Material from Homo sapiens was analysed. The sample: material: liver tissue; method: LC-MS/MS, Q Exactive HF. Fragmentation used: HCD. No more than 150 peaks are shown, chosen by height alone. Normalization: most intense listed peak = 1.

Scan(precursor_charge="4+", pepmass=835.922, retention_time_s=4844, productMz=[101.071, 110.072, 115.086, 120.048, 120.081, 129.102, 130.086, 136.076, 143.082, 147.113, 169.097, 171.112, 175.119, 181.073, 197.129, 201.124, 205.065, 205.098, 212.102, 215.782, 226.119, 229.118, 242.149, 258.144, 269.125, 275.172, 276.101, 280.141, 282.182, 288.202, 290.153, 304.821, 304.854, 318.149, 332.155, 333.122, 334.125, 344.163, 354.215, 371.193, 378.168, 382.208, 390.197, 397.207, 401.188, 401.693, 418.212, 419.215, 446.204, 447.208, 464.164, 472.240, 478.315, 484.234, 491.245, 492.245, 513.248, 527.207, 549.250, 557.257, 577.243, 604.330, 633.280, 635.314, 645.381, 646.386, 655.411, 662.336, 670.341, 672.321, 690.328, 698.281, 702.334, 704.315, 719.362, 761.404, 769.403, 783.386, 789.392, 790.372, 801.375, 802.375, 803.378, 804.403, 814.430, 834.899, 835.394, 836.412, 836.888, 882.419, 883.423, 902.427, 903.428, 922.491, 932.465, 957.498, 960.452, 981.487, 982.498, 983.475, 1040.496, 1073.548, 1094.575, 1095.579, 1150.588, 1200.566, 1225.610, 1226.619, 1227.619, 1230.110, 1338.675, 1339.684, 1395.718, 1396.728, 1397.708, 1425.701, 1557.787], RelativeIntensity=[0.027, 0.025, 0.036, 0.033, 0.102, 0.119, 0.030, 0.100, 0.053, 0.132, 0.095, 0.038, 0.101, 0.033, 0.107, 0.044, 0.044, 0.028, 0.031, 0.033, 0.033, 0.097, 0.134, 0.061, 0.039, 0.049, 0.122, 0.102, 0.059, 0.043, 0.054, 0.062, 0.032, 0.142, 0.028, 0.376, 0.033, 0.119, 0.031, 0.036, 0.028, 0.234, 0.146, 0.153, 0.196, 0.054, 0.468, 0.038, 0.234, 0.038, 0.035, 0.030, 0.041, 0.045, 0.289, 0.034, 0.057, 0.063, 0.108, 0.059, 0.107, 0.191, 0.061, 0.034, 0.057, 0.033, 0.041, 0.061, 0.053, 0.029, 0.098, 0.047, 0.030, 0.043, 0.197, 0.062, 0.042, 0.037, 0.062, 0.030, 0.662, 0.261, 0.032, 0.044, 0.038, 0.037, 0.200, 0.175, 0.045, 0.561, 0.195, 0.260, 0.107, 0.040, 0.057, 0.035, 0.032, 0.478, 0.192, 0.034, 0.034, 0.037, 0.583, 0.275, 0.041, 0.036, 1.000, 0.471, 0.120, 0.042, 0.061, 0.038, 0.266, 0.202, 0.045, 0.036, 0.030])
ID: QERFRTITTAYYRGAMGIMLVYDITNEK
Chance of being right: 0.90
Runners-up: none
Intensity explained: 44%; Bonds covered: 10 of 27; Order taken from the database: Q1-M16, G17-I18, N26-E27
Fragment assignments: 1225.61 -> y10, 1094.58 -> y9, 882.42 -> y7, 981.49 -> y8, 1226.62 -> y10 13C, 491.25 -> y4, 1095.58 -> y9 13C, 1395.72 -> y12, 1396.73 -> y12 13C, 719.36 -> y6, 883.42 -> y7 13C, 982.50 -> y8 13C, 604.33 -> y5, 390.20 -> y3, 147.11 -> y1, 1227.62 -> y10 13C2, 129.10 -> y1-H2O, 120.08 -> F immonium, 136.08 -> Y immonium, 258.14 -> y2-H2O, 492.25 -> y4 13C, 702.33 -> y6-NH3, 130.09 -> y1-NH3, 378.17 -> int. VYD, 101.07 -> a1